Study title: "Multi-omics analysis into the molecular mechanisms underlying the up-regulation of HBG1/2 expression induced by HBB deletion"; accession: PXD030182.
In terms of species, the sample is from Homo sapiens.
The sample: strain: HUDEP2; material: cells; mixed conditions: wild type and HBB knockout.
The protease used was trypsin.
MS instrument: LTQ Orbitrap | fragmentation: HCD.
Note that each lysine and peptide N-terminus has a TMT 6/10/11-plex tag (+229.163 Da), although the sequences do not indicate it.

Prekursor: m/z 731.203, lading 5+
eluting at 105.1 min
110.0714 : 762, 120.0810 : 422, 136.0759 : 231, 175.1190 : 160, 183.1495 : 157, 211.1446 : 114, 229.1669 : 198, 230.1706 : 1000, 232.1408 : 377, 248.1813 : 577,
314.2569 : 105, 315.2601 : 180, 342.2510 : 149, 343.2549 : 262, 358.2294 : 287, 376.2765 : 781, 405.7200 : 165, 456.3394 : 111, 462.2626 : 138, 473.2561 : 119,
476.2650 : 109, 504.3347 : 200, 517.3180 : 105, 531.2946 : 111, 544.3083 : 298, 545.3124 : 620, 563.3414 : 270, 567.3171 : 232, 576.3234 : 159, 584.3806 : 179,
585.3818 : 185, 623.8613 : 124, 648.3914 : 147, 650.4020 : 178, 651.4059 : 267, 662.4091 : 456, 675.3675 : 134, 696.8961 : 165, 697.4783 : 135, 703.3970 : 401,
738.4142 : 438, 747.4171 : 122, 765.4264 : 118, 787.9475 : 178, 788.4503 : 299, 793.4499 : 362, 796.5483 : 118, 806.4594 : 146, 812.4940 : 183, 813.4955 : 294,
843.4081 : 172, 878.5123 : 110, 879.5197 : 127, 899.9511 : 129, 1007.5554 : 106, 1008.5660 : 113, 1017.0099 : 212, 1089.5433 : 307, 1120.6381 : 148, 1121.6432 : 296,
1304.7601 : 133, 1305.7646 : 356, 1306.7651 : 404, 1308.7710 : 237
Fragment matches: 110.0714 = imm(H); 230.1706 = whole tag; 376.2765 = y1; 476.2650 = b6 2+; 504.3347 = y2; 531.2946 = y9 2+; 567.3171 = b8-H2O 2+; 576.3234 = b8 2+; 623.8613 = b9-H2O 2+; 648.3914 = y4; 696.8961 = b10 2+; 738.4142 = b11-H2O 2+; 747.4171 = b11 2+; 787.9475 = b12-H2O 2+; 788.4503 = y6-H2O; 806.4594 = y6
Top candidate: NQQLHTVTLQTVPLTTVIASTDPSAGTGSQK (good)
Chemical formula: C152[13C]8H269N41[15N]2O53 | Share of listed intensity explained: 31% | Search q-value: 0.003 | From protein: ETS-related transcription factor Elf-1 (ELF1, P32519) | Residues: 435-465 | Order not fixed by the main ion series: N1-T6, V7-T8, L9-Q10, V12-D22, P23-A25, G26-T27, G28-S29